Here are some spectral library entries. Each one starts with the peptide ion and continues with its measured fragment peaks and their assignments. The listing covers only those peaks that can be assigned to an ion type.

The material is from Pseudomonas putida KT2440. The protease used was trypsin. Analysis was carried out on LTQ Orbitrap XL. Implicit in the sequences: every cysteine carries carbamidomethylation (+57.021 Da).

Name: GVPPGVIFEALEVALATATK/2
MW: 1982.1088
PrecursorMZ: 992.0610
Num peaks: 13
248.1603 31 y2
319.1967 15 y3
351.2021 73 b4
420.2442 35 y4
464.2856 49 internal-PPGVI
491.2768 16 y5
905.0057 43 y18-H2O^2
914.0161 999 y18^2
1087.6257 17 y11
1216.6904 16 y12
1363.7402 67 y13
1476.8259 50 y14
1729.9871 47 y17
Chance of being right: 99%

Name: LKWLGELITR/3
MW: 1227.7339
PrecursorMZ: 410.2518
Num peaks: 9
86.0967 999 Imm-L/I
102.0553 129 Imm-E
159.0910 55 Imm-W
175.1185 181 y1
276.1658 337 y2
389.2497 423 y3
502.3330 193 y4
558.3295 59 y9^2
688.3973 84 y6
Chance of being right: 99%